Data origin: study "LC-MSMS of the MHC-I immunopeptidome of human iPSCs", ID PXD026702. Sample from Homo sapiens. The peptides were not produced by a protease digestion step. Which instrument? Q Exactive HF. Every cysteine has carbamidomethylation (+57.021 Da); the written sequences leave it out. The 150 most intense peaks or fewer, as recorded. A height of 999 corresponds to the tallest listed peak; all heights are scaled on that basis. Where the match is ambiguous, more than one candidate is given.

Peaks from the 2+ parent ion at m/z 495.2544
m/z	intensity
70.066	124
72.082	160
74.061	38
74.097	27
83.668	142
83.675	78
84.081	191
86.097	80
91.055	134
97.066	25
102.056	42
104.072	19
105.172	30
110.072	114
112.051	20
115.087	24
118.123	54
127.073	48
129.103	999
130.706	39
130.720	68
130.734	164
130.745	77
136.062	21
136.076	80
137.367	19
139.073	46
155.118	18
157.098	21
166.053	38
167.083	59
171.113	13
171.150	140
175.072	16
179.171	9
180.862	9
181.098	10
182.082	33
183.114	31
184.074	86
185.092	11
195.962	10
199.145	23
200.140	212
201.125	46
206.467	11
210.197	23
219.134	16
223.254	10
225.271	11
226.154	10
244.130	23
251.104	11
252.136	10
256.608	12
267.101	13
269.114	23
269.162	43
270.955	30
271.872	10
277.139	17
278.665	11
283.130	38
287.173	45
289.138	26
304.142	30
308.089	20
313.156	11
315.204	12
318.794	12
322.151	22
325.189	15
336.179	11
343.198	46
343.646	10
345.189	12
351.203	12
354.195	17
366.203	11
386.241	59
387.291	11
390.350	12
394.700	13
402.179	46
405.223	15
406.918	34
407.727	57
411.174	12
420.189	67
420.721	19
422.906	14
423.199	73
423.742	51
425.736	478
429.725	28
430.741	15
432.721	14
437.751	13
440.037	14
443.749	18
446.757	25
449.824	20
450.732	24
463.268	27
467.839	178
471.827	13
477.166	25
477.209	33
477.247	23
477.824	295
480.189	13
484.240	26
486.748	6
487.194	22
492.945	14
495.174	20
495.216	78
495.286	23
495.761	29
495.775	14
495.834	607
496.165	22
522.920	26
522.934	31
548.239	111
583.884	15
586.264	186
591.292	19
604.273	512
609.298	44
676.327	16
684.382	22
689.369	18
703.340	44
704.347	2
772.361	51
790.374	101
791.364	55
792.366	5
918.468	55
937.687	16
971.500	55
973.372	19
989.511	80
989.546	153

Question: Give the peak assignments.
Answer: 182.082 [y1+]; 283.130 [y2+]; 420.189 [y3+]; 604.273 [y5+]; 703.340 [y6+]; 790.374 [y7+]; 918.468 [y8+]; 200.140 [b2+]; 287.173 [b3+]; 386.241 [b4+]; 354.195 [b7++]; 402.179 [y3-H2O+]; 586.264 [y5-H2O+]; 772.361 [y7-H2O+]; 450.732 [y8-H2O++]; 183.114 [b2-NH3+]; 269.162 [b3-H2O+]; 689.369 [b7-H2O+]; 345.189 [b7-H2O++]; 486.748 [parent-NH3++]; 989.511 [parent+]; 304.142 [internal-PSH-H2O]; 315.204 [internal-KSV]; 322.151 [internal-PSH]; 423.199 [internal-PSHT]; 70.066 [immonium P]; 72.082 [immonium V]; 74.061 [immonium T]; 84.081 [immonium K-NH3]; 110.072 [immonium H]; 136.076 [immonium Y]; 704.347 [y6+ iso1]

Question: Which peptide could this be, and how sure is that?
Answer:
#1 AKSVPSHTY: 99%

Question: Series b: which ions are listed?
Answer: b2, b3, b4 and b7.

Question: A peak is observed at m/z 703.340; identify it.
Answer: The ion y6+ gives the peak at m/z 703.340; it corresponds to the last 6 residues (VPSHTY), charge 1+.